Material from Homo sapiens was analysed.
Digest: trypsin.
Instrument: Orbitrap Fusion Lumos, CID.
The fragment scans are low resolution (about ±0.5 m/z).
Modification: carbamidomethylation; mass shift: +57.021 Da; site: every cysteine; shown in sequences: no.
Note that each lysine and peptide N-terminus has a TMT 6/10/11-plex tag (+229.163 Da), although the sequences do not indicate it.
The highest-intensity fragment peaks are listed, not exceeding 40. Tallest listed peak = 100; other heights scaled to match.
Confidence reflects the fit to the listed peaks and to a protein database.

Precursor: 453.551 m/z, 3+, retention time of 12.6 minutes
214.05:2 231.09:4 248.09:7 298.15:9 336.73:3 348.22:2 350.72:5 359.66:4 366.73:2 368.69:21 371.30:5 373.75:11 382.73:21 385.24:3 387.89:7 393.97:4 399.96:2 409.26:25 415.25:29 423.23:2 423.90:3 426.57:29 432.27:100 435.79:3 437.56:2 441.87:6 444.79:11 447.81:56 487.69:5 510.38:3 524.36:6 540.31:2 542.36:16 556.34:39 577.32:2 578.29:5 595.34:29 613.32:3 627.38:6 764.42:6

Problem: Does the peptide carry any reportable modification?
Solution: Yes, the peptide carries oxidation on M1.

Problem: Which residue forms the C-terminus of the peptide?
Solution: D (aspartate).

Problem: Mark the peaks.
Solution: 447.81: parent-H2O+++, 556.34: b7++, 595.34: y5, 409.26: b8+++, 382.73: b4++, 373.75: b4-H2O++, 298.15: y5++, 248.09: y2, 764.42: b4, 627.38: b3, 231.09: y2-NH3, 385.24: y3, 613.32: b8++, 540.31: b2, 366.73: y6++

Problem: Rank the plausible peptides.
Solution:
1) M(ox)YSHPLHND	confident, 99%

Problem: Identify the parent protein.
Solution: Exosome RNA helicase MTR4 (MTREX, P42285), residues 804 to 812.

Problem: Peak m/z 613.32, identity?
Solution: m/z 613.32: b8++, the first 8 residues (MYSHPLHN), charge 2+.

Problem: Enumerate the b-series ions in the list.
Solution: b2, b3, b4, b7 and b8.